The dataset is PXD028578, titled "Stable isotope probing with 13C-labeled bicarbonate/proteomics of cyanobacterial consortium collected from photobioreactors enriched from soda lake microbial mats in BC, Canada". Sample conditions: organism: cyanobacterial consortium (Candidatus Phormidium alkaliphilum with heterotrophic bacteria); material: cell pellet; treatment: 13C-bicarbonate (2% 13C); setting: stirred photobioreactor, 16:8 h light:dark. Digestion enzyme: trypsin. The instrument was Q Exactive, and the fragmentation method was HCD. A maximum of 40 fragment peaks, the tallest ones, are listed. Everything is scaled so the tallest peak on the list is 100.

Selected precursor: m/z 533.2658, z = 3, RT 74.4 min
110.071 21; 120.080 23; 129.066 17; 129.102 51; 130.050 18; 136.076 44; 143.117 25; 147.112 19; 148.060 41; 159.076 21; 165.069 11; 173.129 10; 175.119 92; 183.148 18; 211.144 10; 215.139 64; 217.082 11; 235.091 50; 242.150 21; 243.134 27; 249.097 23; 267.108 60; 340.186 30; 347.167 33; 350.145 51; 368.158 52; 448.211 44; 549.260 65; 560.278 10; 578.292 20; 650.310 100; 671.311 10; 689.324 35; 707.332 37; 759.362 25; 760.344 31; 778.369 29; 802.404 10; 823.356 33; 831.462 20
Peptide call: EHTPIELQTTTGDR
ID confidence: very high
Other contenders: none
Monoisotopic mass: 1596.7744 Da | Explained intensity: 67% | Bonds covered: 10 of 13
Assigned peaks: 110.071 -> imm(H), 159.076 -> TG internal, 175.119 -> y1, 183.148 -> PI-28 internal, 211.144 -> PI internal, 215.139 -> IE-28 internal, 242.150 -> LQ internal, 243.134 -> IE internal, 249.097 -> b2-18, 267.108 -> b2, 340.186 -> PIE internal, 347.167 -> y3, 350.145 -> b3-18, 368.158 -> b3, 448.211 -> y4, 549.260 -> y5, 560.278 -> b5-18, 578.292 -> b5, 650.310 -> y6, 689.324 -> b6-18, 707.332 -> b6, 778.369 -> y7, 802.404 -> b7-18